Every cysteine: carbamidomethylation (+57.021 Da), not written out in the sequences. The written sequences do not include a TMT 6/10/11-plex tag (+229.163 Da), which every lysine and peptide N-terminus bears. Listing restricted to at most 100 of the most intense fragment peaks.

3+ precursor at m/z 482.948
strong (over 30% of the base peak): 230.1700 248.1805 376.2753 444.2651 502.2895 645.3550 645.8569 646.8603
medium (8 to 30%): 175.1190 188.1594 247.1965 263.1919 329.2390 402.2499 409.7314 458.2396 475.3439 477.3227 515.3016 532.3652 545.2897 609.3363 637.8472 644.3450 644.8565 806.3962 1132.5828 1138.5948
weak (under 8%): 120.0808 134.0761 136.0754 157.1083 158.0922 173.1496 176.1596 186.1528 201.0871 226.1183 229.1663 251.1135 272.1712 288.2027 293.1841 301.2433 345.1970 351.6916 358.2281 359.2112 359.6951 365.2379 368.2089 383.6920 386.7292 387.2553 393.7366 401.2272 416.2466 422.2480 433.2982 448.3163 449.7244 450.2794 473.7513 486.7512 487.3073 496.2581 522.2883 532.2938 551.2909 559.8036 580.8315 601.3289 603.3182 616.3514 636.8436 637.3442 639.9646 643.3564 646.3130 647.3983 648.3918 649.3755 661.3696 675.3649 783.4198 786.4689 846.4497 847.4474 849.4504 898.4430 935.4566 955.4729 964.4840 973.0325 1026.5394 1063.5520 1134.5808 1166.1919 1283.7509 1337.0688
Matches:
1. VDAERDGVK - 99%
Molecular formula: C56[13C]8H109N15[15N]2O20
Matched intensity: 44%
Backbone bonds with an ion: 8 of 8
Protein's organism: Homo sapiens
Precursor neutral mass: 1445.822 Da
Matched peaks: 230.1700 -> whole tag; 301.2433 -> a1; 329.2390 -> b1; 376.2753 -> y1; 393.7366 -> y5-NH3²⁺; 402.2499 -> y5²⁺; 444.2651 -> b2; 449.7244 -> b6-NH3²⁺; 458.2396 -> b6²⁺; 475.3439 -> y2; 486.7512 -> b7²⁺; 487.3073 -> a3; 502.2895 -> y7²⁺; 515.3016 -> b3; 532.3652 -> y3; 551.2909 -> y8-NH3²⁺; 559.8036 -> y8²⁺; 616.3514 -> a4; 644.3450 -> b4; 647.3983 -> y4; 783.4198 -> b5-NH3; 786.4689 -> y5-NH3; 898.4430 -> b6-NH3; 955.4729 -> b7-NH3

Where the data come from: Organism(s): Homo sapiens. The sample was digested using trypsin. Acquisition details: instrument Q Exactive, fragmentation HCD.